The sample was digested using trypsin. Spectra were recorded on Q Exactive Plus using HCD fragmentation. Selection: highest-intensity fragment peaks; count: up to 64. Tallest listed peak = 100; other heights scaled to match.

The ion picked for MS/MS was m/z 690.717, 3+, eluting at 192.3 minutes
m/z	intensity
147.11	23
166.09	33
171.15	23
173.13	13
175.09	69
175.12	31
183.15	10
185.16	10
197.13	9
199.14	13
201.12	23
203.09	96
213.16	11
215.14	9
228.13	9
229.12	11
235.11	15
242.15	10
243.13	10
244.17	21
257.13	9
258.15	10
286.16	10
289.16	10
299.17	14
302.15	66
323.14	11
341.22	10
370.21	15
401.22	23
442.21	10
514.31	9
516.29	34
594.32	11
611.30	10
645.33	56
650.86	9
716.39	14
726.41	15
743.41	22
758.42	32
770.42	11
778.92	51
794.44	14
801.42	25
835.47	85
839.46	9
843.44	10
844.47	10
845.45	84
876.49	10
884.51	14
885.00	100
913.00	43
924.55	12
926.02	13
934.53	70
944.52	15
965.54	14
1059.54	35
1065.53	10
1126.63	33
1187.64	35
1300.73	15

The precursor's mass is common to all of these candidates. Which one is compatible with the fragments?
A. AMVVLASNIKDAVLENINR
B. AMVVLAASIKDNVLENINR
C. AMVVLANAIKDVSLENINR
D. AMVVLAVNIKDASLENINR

C. Count of matched b and y ions: 14 for A, 14 for B, 23 for C and 15 for D.

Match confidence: high, 99%
Assigned peaks:
885.00 y16++
203.09 b2
835.47 y15++
845.45 y7
934.53 y17++
175.09 a2
302.15 b3
645.33 y5
778.92 y14++
1059.54 y9
1187.64 y10
516.29 y4
1126.63 b11
758.42 y6
175.12 y1
201.12 int. SL
401.22 b4
171.15 int. VV-CO
743.41 y13++
1300.73 y11
944.52 y8
370.21 int. LANA
299.17 int. LAN
199.14 int. VV
926.02 y17-NH3++
173.13 int. SL-CO
213.16 int. VL
594.32 y10++
770.42 b8
876.49 y16-NH3++
289.16 y2
243.13 int. LE
185.16 int. VL-CO
650.86 y11++
514.31 b5
228.13 int. NI
215.14 int. LE-CO